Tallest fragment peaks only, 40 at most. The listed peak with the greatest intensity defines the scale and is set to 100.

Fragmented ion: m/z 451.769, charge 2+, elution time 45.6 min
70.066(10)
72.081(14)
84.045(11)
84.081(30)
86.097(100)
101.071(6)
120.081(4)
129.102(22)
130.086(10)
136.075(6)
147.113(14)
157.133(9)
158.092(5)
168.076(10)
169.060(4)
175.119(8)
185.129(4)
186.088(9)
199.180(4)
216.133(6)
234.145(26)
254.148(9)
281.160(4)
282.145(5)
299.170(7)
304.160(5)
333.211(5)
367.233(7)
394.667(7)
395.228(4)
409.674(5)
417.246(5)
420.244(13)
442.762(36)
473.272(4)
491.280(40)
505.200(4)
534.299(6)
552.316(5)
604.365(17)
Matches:
* QGIIASVSK - firm, 99%
Theoretical neutral mass: 901.5233 Da | Bonds covered: 7 of 8 | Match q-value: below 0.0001 | Species: Bacillus atrophaeus | Neutral mass: 901.523 Da
Peak assignments: 147.11: y1, 234.15: y2, 333.21: y3, 420.24: y4, 491.28: y5, 604.37: y6, 186.09: b2, 299.17: b3, 129.10: y1-H2O, 130.09: y1-NH3, 216.13: y2-H2O, 473.27: y5-H2O, 168.08: b2-H2O, 169.06: b2-NH3, 281.16: b3-H2O, 282.15: b3-NH3, 395.23: b4-NH3, 552.32: b6-H2O, 101.07: a1, 158.09: a2, 442.76: prec-H2O 2+, 157.13: internal IA-CO, 185.13: internal IA, 72.08: imm V, 84.05: imm Q-NH3, 84.08: imm K-NH3, 86.10: imm L/I

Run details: Material from Bacillus atrophaeus ATCC 9372 was analysed. Sample conditions: strain: ATCC 9372; material: spores; extract: SDS-PAGE single band, trypsin digest. Digestion was done with trypsin. Run on Q Exactive HF.